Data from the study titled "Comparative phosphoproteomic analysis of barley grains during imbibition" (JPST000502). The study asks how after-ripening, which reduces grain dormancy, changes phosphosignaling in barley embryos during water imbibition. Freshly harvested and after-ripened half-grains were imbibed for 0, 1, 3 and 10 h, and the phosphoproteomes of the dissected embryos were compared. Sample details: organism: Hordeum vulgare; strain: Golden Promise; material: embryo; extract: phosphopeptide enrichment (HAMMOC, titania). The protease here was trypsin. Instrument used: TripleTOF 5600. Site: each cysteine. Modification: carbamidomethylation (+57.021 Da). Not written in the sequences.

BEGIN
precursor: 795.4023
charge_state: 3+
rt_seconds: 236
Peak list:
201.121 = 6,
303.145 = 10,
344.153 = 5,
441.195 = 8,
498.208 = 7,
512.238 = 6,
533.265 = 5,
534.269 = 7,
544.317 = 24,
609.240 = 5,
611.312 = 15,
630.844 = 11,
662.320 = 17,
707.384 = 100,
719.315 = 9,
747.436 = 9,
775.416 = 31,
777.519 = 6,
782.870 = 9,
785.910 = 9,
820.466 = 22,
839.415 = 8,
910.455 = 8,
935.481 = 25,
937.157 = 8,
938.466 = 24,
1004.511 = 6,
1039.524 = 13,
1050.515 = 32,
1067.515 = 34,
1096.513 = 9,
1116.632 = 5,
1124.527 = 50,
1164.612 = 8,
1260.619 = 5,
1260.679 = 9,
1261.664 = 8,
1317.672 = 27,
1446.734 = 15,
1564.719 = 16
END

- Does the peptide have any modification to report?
  Nope.

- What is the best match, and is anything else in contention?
  YRVENLYEGPLDDIYANAIR
Match probability: 99%

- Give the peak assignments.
  y6: 707.384
b9: 1124.527
b8: 1067.515
y9: 1050.515
b6: 775.416
y12: 1317.672
y8: 935.481
y5: 544.317
b7: 938.466
y7: 820.466
b5: 662.320
b13: 1564.719
y13: 1446.734
a8: 1039.524
y11++: 630.844
b2-NH3: 303.145
y11: 1260.679
b13++: 782.870
y16-NH3++: 910.455
b14++: 839.415
int. PLDD: 441.195
b8++: 534.269
b3-H2O++: 201.121

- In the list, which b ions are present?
  b5, b6, b7, b8, b9, b13 and b14.

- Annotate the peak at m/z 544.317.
  What appears at m/z 544.317 is y5, namely the last 5 residues (ANAIR), charge 1+.

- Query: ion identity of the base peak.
  m/z 707.384 = y6; the last 6 residues (YANAIR), charge 1+.

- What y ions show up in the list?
  y5, y6, y7, y8, y9, y11, y12 and y13.